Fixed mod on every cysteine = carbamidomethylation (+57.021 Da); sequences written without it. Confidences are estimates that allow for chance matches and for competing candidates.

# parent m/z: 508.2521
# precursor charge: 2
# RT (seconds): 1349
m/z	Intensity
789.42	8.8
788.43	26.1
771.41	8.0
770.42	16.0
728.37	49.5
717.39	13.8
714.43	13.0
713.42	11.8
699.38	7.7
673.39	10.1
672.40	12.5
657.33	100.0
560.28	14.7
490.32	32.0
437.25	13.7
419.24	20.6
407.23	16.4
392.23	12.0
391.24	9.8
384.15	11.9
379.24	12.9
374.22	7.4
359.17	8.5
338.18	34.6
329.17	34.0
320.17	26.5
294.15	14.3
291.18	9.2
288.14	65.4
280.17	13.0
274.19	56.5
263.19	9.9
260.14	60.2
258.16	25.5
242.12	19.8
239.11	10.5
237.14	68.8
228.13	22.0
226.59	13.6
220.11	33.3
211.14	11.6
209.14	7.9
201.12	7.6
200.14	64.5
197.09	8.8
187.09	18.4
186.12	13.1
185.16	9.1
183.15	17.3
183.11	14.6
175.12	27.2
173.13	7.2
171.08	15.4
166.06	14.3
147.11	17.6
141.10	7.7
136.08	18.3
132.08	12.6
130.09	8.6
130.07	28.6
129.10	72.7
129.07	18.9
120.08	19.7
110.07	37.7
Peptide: TWAPGGGDVR - 99%
Mods: none
Elemental formula: C44H66N14O14
Observed mass: 1014.490 Da
Cleavage: one end was not made by the enzyme
Residues whose order the peaks leave open: T1-W2, G5-D8
Ions assigned:
  175.12 y_1
  274.19 y_2
  560.28 y_6
  657.33 y_7
  329.17 y_7++
  728.37 y_8
  288.14 b_2
  359.17 b_3
  260.14 a_2
  384.15 int PGGGD

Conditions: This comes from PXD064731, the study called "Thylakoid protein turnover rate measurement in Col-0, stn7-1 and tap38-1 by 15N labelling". The sample originates from Arabidopsis thaliana. Proteins were subjected to digestion with trypsin. Mass spectrometer: Orbitrap Exploris 240. Fragmentation method: HCD.